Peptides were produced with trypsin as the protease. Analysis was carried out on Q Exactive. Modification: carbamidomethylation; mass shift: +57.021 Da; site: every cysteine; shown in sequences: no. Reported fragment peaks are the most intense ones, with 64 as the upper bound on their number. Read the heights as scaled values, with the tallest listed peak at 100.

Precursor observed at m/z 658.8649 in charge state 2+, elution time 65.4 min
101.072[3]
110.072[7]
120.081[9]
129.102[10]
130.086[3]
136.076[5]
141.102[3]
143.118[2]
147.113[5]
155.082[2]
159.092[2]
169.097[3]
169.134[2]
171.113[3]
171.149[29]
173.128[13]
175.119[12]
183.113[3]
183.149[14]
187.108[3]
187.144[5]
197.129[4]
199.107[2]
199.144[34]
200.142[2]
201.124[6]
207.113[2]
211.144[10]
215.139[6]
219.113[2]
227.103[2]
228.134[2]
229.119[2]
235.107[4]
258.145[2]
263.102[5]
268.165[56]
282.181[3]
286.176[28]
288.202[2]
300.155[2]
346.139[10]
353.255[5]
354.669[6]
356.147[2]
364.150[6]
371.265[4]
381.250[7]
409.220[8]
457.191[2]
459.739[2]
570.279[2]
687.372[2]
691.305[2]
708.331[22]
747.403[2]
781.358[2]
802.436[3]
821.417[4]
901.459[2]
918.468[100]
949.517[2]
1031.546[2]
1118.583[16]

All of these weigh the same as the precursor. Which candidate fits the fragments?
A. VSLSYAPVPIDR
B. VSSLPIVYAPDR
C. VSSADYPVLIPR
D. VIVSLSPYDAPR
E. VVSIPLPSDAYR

(E)
Matching the b and y ions to the spectrum gives 2 for A, 2 for B, 2 for C, 3 for D and 11 for E.

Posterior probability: 0.99
Peak annotations: 136.076 [Imm-Y], 169.097 [int. VS-H2O], 171.149 [a(2)], 173.128 [int. SI-CO], 175.119 [y(1)], 183.113 [int. SI-H2O], 183.149 [int. IP-CO], 187.108 [int. VS], 199.144 [b(2)], 201.124 [int. SI], 207.113 [int. AY-CO], 211.144 [int. IP], 235.107 [int. AY], 268.165 [b(3)-H2O], 286.176 [b(3)], 354.669 [y(6)++], 381.250 [b(4)-H2O], 409.220 [y(3)], 459.739 [y(8)++], 691.305 [y(6)-NH3], 708.331 [y(6)], 821.417 [y(7)], 918.468 [y(8)], 1031.546 [y(9)], 1118.583 [y(10)]